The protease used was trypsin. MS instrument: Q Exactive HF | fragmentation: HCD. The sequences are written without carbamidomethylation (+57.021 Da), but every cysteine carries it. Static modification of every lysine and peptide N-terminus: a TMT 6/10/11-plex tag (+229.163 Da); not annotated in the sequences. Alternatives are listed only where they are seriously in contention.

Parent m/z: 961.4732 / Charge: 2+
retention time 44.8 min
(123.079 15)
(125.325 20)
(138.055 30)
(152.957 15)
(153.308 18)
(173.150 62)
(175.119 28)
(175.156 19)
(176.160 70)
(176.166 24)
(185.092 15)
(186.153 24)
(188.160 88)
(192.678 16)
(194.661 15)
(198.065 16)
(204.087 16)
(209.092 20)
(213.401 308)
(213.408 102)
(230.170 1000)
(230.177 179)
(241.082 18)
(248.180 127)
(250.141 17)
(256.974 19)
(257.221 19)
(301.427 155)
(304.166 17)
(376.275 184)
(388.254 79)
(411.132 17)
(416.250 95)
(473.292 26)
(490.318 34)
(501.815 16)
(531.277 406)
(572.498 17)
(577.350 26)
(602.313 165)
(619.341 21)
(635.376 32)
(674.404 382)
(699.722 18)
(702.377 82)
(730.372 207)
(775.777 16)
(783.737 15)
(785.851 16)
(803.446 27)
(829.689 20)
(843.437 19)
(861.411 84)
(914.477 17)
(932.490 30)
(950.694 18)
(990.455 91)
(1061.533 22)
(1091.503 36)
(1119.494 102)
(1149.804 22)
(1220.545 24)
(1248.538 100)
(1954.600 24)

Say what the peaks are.
* 376.275 = y1
* 490.318 = y2
* 577.350 = y3
* 674.404 = y4
* 803.446 = y5
* 932.490 = y6
* 1061.533 = y7
* 416.250 = b1
* 531.277 = b2
* 602.313 = b3
* 730.372 = b4
* 861.411 = b5
* 990.455 = b6
* 1119.494 = b7
* 1248.538 = b8
* 473.292 = y2-NH3
* 914.477 = y6-H2O
* 388.254 = a1
* 702.377 = a4
* 1091.503 = a7
* 1220.545 = a8
* 185.092 = int PS
* 230.170 = intact tag

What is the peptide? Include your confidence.
1. WDAQMEEEPSNK [0.99]

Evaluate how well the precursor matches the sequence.
Error in ppm: +1.3 (calculated m/z 961.4719).

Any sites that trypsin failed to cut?
Missed cleavages: none.

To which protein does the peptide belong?
Nucleolar GTP-binding protein 2 (Gnl2, Q99LH1), residues 658 to 669.

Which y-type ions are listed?
y1, y2, y3, y4, y5, y6 and y7.